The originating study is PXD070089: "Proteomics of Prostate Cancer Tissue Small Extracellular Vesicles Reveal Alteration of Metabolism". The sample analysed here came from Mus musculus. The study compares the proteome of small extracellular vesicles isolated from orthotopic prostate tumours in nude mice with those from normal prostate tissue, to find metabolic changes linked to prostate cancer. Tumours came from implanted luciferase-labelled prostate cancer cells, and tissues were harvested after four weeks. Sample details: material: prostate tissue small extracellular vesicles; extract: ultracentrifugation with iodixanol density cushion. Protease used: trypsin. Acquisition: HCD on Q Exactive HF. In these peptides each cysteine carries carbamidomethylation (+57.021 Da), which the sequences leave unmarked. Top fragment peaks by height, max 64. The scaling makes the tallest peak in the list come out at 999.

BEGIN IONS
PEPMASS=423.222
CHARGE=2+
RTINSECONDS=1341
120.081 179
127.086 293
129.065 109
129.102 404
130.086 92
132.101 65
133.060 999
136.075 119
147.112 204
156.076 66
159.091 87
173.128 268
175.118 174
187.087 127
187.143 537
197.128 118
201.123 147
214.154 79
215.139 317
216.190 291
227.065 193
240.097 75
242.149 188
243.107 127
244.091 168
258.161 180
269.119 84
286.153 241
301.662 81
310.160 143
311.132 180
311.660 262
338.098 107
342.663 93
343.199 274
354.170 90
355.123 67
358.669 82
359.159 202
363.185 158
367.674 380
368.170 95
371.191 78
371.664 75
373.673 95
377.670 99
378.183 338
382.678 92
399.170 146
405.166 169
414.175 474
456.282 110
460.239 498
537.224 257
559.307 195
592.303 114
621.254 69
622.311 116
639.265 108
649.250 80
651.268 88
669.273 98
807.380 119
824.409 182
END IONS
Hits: no peptide assigned